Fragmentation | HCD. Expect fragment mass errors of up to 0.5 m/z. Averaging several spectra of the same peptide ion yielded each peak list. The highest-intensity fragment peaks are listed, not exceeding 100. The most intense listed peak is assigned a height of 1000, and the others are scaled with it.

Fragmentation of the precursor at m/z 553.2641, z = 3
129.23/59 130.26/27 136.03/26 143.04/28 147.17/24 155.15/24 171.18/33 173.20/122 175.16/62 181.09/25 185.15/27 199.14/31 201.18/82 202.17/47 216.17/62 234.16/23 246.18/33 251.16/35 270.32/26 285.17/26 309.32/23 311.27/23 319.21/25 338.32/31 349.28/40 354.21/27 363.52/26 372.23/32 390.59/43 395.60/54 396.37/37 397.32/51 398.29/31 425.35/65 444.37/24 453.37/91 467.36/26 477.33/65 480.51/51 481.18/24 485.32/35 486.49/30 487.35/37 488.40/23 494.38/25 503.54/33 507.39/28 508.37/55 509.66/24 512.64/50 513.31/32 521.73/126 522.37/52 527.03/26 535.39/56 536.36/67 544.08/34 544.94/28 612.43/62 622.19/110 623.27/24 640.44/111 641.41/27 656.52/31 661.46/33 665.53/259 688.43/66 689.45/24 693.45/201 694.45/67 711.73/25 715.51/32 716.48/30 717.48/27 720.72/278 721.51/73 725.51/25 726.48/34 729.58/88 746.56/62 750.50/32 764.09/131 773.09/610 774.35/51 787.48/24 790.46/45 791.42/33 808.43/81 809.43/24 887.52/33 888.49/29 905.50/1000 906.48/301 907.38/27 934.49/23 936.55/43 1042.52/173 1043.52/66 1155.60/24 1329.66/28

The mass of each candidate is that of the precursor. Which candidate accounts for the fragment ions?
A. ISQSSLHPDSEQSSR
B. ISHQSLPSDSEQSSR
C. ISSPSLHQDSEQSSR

Answer: A

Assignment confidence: very strong
Peak identities: 175.16 y(1), 349.28 y(3), 477.33 y(4), 693.45 y(6), 808.43 y(7), 905.50 y(8), 453.37 y(8)^2, 1042.52 y(9), 521.73 y(9)^2, 1155.60 y(10), 622.19 y(11)^2, 1329.66 y(12), 665.53 y(12)^2, 729.58 y(13)^2, 773.09 y(14)^2, 201.18 b(2), 764.09 y(14)-H2O^2, 311.27 b(3)-H2O, 485.32 b(5)-H2O, 173.20 a(2), 720.72 y(13)-H2O^2 or y(13)-NH3^2, 694.45 y(6)+i, 809.43 y(7)+i, 906.48 y(8)+i, 1043.52 y(9)+i